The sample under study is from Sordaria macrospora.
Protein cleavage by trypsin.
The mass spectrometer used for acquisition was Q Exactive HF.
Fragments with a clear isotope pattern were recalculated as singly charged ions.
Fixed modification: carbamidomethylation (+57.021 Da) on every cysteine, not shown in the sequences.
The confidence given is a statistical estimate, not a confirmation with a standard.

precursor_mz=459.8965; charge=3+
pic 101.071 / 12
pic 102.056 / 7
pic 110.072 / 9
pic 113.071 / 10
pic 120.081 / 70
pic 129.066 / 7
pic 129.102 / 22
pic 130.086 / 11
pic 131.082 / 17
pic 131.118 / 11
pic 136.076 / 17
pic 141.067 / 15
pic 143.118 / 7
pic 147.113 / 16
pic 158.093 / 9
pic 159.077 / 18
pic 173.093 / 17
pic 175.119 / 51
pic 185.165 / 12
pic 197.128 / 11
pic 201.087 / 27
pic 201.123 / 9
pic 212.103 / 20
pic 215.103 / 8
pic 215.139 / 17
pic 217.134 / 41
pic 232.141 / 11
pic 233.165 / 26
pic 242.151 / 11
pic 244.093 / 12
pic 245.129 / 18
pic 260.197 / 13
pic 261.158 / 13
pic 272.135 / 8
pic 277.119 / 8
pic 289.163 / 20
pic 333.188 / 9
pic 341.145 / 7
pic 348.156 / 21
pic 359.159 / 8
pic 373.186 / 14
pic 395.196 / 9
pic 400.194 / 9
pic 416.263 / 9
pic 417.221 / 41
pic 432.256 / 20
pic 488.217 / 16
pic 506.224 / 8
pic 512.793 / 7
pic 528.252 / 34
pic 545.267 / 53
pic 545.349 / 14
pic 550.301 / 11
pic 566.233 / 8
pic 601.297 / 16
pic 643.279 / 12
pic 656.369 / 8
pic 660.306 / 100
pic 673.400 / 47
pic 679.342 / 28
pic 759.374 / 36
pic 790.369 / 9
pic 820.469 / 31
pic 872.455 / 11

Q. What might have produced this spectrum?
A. GTAEFLVDQQNR
Probability correct: 99%

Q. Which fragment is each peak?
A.
101.071	imm Q
102.056	imm E
120.081	imm F
131.082	a2
141.067	b2-H2O
158.093	y1-NH3
159.077	b2
173.093	internal TA
175.119	y1
201.087	internal AE
212.103	b3-H2O
215.103	internal VD
233.165	internal FL-CO
244.093	internal DQ
261.158	internal FL
272.135	y2-NH3
277.119	internal EF
289.163	y2
341.145	b4-H2O
348.156	internal AEF
359.159	b4
400.194	y3-NH3
417.221	y3
488.217	b5-H2O
506.224	b5
528.252	y4-NH3
601.297	b6-H2O
643.279	y5-NH3
660.306	y5
759.374	y6
872.455	y7

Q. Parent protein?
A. Pyruvate carboxylase (SMACR_05967, A0A8S8ZUM7), residues 295 to 306.

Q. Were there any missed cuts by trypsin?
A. No missed sites.